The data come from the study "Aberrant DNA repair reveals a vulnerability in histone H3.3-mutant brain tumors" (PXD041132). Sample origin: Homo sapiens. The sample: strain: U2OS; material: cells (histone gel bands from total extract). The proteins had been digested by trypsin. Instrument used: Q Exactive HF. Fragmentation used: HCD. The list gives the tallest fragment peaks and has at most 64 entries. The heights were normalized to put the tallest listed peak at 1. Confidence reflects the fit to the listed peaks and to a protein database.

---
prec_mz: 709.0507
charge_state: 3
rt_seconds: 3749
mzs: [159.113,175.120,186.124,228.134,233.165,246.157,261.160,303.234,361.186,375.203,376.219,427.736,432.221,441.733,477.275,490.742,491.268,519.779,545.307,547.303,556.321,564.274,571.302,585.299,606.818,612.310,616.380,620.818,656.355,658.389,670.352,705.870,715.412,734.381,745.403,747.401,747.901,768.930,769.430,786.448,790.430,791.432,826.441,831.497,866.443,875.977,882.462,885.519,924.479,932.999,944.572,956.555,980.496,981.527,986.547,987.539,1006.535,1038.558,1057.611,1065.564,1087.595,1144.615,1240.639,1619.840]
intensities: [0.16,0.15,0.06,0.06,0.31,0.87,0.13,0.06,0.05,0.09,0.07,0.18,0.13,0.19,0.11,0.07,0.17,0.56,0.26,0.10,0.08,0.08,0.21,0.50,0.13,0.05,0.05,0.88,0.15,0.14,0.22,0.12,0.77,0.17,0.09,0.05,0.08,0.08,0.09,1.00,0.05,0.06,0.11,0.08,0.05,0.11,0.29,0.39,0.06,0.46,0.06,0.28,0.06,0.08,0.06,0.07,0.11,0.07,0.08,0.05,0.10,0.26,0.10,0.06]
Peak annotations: 175.120 (y1), 246.157 (y2), 361.186 (y3), 432.221 (y4), 545.307 (y5), 658.389 (y6), 715.412 (y7), 786.448 (y8), 885.519 (y9), 956.555 (y10), 1087.595 (y11), 1144.615 (y12), 768.930 (y15²⁺), 826.441 (y16²⁺), 875.977 (y17²⁺), 932.999 (y18²⁺), 1006.535 (y19²⁺), 261.160 (b2), 375.203 (b3), 745.403 (b6), 882.462 (b7), 441.733 (b7²⁺), 981.527 (b8), 491.268 (b8²⁺), 1038.558 (b9), 519.779 (b9²⁺), 585.299 (b10²⁺), 1240.639 (b11), 620.818 (b11²⁺), 670.352 (b12²⁺), 705.870 (b13²⁺), 734.381 (b14²⁺), 769.430 (y8-NH3), 924.479 (y18-NH3²⁺), 612.310 (b11-NH3²⁺), 233.165 (a2), 228.134 (internal VAG)
Likeliest peptide: LFNVDRHVGMAVAGLLADAR (confidence 99%)
Modifications: none
Formula: C93H153N29O26S
Theoretical neutral mass: 2124.1262 Da
Precursor mass error: +1.9 ppm
Matched intensity: 81%
Bond coverage: 19 of 19
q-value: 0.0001
Stretches of unproven order: none